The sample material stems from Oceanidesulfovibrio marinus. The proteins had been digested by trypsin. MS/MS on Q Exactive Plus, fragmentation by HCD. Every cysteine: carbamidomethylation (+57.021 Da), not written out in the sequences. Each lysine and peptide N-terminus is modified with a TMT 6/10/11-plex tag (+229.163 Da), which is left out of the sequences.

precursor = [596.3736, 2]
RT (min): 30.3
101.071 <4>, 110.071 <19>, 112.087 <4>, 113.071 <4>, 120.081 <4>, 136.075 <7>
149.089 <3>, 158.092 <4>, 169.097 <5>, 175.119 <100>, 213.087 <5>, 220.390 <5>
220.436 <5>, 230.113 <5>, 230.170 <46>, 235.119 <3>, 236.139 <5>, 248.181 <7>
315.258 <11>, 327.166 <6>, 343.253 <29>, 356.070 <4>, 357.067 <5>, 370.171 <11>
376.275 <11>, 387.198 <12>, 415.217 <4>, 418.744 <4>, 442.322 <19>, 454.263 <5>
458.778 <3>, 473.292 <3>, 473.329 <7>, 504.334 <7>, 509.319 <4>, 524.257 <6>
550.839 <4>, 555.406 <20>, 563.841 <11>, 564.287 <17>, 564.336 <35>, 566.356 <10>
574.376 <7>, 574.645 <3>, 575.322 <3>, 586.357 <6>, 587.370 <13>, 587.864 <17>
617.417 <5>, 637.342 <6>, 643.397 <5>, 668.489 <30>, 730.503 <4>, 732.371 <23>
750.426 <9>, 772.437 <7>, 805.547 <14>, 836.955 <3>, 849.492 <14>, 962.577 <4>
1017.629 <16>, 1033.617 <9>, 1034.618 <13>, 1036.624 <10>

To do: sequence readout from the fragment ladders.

Precursor m/z 596.3736, charge 2+, neutral mass 1190.733 Da.

y series (read from the C-terminus; start 19.018, water plus a proton):
y1 175.119: +156.101 = R
y3 387.198: +212.079 = possibly D + P (order not shown)
y4 524.257: +137.059 = H
y5 637.342: +113.085 = L/I
y6 750.426: +113.084 = L/I
y7 849.492: +99.066 = V
From the final y ion to the full peptide (MH+): 342.25 = L/I with the terminal +229.16

Beginning at a proton (1.007), read the b ions from the N-terminus:
b1 343.253: +342.246 = L/I with the terminal +229.16
b2 442.322: +99.069 = V
b3 555.406: +113.084 = L/I
b4 668.489: +113.083 = L/I
b5 805.547: +137.058 = H
b7 1017.629: +212.082 = possibly D + P (order not shown)
From the last b ion up to MH+ less water: 156.10 = R

Sequence with mass gaps: LVLLH<212.082>R. I and L are not distinguished.

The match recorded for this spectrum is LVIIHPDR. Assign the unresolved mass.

- PD: calculated 212.080, observed 212.082
The whole peptide comes to 1190.734 Da, against 1190.733 measured.

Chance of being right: 99%
Peak assignments:
175.119: y1
230.170: cleaved tag
668.489: b4
343.253: b1
555.406: b3
110.071: imm H
442.322: b2
587.864: precursor-NH3 2+
1017.629: b7
805.547: b5
849.492: y7
587.370: precursor-H2O 2+
387.198: y3
315.258: a1
370.171: y3-NH3
750.426: y6
524.257: y4
637.342: y5
213.087: int(PD)
112.087: imm R-NH3
509.319: b7 2+
158.092: y1-NH3
235.119: int(HP)